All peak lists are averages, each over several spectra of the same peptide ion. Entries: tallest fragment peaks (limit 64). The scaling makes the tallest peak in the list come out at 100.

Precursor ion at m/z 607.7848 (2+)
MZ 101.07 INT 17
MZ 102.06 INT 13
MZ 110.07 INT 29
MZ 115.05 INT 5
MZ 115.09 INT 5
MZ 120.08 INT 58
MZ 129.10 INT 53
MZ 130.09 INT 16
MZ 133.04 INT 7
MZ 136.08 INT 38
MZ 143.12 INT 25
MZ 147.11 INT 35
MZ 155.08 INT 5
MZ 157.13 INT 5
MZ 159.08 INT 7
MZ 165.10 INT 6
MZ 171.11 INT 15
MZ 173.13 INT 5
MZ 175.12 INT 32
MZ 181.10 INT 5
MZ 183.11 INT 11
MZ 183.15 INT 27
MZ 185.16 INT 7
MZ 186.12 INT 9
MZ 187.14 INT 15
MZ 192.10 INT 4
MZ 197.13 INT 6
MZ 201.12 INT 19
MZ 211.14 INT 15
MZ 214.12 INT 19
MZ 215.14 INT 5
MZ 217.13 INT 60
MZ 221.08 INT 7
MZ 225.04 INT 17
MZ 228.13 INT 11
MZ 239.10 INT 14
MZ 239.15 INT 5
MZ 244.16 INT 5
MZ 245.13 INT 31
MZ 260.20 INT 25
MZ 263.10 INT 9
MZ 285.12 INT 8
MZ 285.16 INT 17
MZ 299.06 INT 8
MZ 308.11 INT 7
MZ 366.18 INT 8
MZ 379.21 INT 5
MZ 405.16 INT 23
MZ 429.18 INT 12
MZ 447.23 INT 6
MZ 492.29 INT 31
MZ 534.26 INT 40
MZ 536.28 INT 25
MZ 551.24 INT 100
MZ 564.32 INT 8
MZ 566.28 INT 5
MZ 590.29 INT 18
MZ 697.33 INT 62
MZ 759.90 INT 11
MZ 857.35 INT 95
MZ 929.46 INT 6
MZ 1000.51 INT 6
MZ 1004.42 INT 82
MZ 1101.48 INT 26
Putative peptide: IPFC(+57.02)YSTNGR
Match probability: 99%
Modified residues: carbamidomethylation on C4
Intensity explained: 55%
Bonds covered: 7 of 9
Protein match: Type I restriction enzyme EcoKI endonuclease subunit (hsdR, P08956)
Marked peaks: 120.08 = imm(F) | 133.04 = imm(C(cam)) | 136.08 = imm(Y) | 175.12 = y1 | 183.15 = a2 | 211.14 = b2 | 217.13 = internal PF-CO | 245.13 = internal PF | 308.11 = internal FC(+57.02) | 405.16 = internal PFC(+57.02) | 429.18 = y7++ | 447.23 = y4 | 534.26 = y5 | 551.24 = y9++ | 697.33 = y6 | 857.35 = y7 | 1004.42 = y8 | 1101.48 = y9

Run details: The sample was taken from Escherichia coli. Fragmentation: HCD.